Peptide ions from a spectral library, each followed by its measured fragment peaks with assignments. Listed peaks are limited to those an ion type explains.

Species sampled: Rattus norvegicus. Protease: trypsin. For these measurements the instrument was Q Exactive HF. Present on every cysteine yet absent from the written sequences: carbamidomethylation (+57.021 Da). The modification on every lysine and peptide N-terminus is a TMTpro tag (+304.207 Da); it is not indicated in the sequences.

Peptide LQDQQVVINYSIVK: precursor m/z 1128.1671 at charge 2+
305.215 <18> = whole tag
372.151 <3> = internal-QDQ
390.304 <12> = a_1
418.299 <35> = b_1
451.320 <72> = y_1
471.220 <3> = internal-DQQV
546.357 <22> = b_2
550.389 <46> = y_2
661.384 <55> = b_3
663.473 <21> = y_3
750.505 <36> = y_4
761.448 <5> = a_4
789.443 <27> = b_4
889.505 <11> = a_5
913.568 <23> = y_5
917.501 <78> = b_5
988.574 <12> = a_6
999.547 <3> = b_6-NH3
1010.587 <4> = y_6-NH3
1016.570 <100> = b_6
1027.612 <51> = y_6
1087.646 <6> = a_7
1098.613 <5> = b_7-NH3
1115.639 <95> = b_7
1119.162 <7> = precursor-H2O²⁺
1140.695 <40> = y_7
1200.729 <3> = a_8
1228.723 <50> = b_8
1239.764 <30> = y_8
1338.834 <13> = y_9
1342.766 <24> = b_9
1466.890 <7> = y_10
1477.834 <3> = a_10
1505.829 <18> = b_10
1574.852 <5> = b_11-H2O
1577.923 <5> = y_11-NH3
1592.863 <10> = b_11
1594.950 <8> = y_11
1687.935 <6> = b_12-H2O
1705.946 <4> = b_12
1709.976 <4> = y_12
1805.012 <10> = b_13
Match probability: 99%